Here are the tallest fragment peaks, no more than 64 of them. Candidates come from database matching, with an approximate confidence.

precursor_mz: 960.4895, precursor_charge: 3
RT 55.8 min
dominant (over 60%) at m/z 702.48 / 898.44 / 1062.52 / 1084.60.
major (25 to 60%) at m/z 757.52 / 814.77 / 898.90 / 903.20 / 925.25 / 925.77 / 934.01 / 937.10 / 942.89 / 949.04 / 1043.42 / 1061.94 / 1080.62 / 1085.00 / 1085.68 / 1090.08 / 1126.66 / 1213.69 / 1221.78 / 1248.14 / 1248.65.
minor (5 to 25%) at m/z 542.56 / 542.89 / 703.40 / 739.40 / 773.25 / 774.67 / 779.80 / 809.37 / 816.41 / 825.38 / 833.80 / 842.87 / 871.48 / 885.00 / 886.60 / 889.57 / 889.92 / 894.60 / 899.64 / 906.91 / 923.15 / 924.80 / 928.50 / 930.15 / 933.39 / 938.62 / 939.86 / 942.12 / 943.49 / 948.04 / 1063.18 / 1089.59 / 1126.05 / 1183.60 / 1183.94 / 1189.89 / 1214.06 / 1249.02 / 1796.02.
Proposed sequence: GGGTIELEPSLTHSSTVEPTLAPMAVER (confidence 90%)
Modified residues: none
Theoretical neutral mass: 2878.4382 Da
Matched intensity: 35%
Cleavages seen: 7 of 27
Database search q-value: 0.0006
Neutral mass: 2878.447 Da
Order not fixed by the main ion series: G1-E6, P9-V17, P19-T20, L21-A22, P23-R28
Labelled peaks:
* 1062.52 = y20^2
* 1084.60 = y10
* 702.48 = y6
* 898.44 = b18^2
* 1126.66 = y21^2
* 757.52 = b8
* 1080.62 = b22-18^2
* 1213.69 = y11
* 739.40 = b8-18
* 1183.60 = y22^2
* 889.57 = b18-18^2
* 542.89 = y10^2
* 886.60 = y8
* 1089.59 = b22^2
* 703.40 = y6 M+1
* 1796.02 = b18

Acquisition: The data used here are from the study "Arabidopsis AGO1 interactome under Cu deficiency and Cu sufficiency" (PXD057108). The sample derives from Arabidopsis thaliana. Recorded for this sample: strain: Col-0; material: seedlings; time: 12 days growth; extract: Strep-Tactin affinity purification of TST-AGO1 complexes. The sample was digested using trypsin. MS/MS on Orbitrap Fusion, fragmentation by CID. Fragments were measured at unit resolution, so match them within 0.5 m/z.